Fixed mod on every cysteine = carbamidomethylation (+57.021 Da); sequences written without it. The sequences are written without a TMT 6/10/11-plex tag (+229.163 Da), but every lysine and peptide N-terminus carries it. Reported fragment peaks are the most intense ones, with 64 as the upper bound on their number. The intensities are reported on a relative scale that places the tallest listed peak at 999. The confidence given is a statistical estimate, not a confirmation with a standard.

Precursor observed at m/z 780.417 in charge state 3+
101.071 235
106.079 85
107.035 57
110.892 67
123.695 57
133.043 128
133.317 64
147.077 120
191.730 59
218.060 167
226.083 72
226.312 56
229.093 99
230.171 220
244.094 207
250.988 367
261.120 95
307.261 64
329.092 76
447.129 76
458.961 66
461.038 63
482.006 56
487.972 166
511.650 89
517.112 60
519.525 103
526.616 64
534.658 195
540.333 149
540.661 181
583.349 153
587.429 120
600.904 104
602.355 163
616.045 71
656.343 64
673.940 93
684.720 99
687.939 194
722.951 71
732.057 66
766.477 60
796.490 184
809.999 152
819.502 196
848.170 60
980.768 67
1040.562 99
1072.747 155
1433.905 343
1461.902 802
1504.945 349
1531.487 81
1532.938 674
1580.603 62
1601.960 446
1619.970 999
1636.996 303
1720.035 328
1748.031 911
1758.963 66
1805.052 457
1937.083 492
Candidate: KKQAGSSSASQGCNNQ
How sure: firm
PTMs: only the fixed ones; Molecular formula: C86[13C]12H166N27[15N]3O33S; Monoisotopic mass: 2338.2268 Da; Bonds covered: 11 of 15; Source protein: MAP kinase-activated protein kinase 3 (MAPKAPK3, Q16644); Position in protein: 367-382
Ion assignments: b10 (1619.970), b11 (1748.031), b8 (1461.902), b9 (1532.938), b12 (1805.052), b10-H2O (1601.960), a9 (1504.945), a8 (1433.905), a11 (1720.035), immonium Q (101.071), tag ion (230.171), y2-NH3 (244.094), b7++ (687.939), int(GC) (218.060), b3 (1072.747), immonium C(cam) (133.043), b1 (587.429), y1 (147.077), b5++ (600.904), int(NN) (229.093), y2 (261.120)

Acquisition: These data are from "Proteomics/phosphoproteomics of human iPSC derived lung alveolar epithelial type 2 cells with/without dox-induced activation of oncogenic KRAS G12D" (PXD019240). Organism of origin: Homo sapiens. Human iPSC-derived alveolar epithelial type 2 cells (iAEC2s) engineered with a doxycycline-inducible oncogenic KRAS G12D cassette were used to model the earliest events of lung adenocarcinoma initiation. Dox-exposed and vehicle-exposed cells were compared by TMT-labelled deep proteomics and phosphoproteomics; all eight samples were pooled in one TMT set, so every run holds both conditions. Conditions of this sample: strain: iPSC line with NKX2-1 GFP and SFTPC tdTomato reporters; material: iPSC-derived alveolar epithelial type 2 cells; genotype: doxycycline-inducible KRAS G12D in AAVS1; extract: whole proteome; tmt mix: doxycycline vs vehicle. Enzyme used for proteolysis: trypsin. The mass spectrometer was Q Exactive HF-X. Charge deconvolution was applied to those fragments whose charge was readable.